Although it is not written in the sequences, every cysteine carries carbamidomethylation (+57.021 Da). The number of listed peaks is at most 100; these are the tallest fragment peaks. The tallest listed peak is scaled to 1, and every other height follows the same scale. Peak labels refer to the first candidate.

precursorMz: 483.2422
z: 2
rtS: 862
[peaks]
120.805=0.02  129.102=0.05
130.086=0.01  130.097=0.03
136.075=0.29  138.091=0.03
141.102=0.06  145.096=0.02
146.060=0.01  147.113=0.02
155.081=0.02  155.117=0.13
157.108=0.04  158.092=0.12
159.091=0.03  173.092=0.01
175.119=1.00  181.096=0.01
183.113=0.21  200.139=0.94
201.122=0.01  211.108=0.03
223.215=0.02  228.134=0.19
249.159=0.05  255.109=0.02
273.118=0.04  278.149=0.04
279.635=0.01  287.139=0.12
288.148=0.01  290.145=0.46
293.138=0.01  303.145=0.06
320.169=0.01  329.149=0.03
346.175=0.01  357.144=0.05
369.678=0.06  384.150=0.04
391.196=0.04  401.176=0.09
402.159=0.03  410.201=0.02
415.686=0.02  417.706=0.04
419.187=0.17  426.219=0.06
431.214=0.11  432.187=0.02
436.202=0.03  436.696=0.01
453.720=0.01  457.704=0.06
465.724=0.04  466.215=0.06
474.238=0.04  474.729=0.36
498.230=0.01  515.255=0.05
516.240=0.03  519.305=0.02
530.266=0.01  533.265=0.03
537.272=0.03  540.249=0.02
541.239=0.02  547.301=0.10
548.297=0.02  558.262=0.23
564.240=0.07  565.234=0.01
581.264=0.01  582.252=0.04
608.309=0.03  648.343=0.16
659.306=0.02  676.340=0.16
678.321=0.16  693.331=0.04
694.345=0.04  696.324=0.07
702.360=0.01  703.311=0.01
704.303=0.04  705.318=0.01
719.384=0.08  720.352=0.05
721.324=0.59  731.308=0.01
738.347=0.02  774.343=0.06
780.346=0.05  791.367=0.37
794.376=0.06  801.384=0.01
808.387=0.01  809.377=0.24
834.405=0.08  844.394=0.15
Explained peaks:
m/z 136.075: Imm-Y
m/z 157.108: y1-H2O
m/z 158.092: y1-NH3
m/z 175.119: y1
m/z 200.139: a2
m/z 211.108: b2-NH3
m/z 228.134: b2
m/z 273.118: y2-NH3
m/z 279.635: y4-NH3^2
m/z 288.148: y4^2
m/z 290.145: y2
m/z 320.169: int. YR
m/z 369.678: y5^2
m/z 391.196: b3
m/z 401.176: y3-H2O
m/z 402.159: y3-NH3
m/z 417.706: y6-NH3^2
m/z 419.187: y3
m/z 426.219: y6^2
m/z 474.238: precursor-H2O^2
m/z 474.729: precursor-NH3^2
m/z 519.305: a4
m/z 530.266: b4-NH3
m/z 547.301: b4
m/z 558.262: y4-NH3
m/z 564.240: int. YRED
m/z 648.343: a5
m/z 659.306: b5-NH3
m/z 676.340: b5
m/z 721.324: y5-NH3
m/z 738.347: y5
m/z 774.343: b6-NH3
m/z 791.367: b6
m/z 834.405: y6-NH3
Candidate: NLYREDR (confidence 0.99)
Mods: none | Mass error: -2.9 ppm | Intensity explained: 67% | Backbone bonds with an ion: 6 of 6 | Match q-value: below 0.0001 | From protein: Citrate synthase (Csl, Q80X68) | Protein positions: 219-225 | Protein's organism: Mus musculus | Residues whose order the peaks leave open: none

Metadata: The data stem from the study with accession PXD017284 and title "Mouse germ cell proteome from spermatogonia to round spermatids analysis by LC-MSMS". organism=Mus musculus. The sample: material: male germ cells; time: round spermatids; fraction: fraction 1. Protein cleavage by trypsin. Spectra were acquired by HCD fragmentation; the instrument was Q Exactive HF.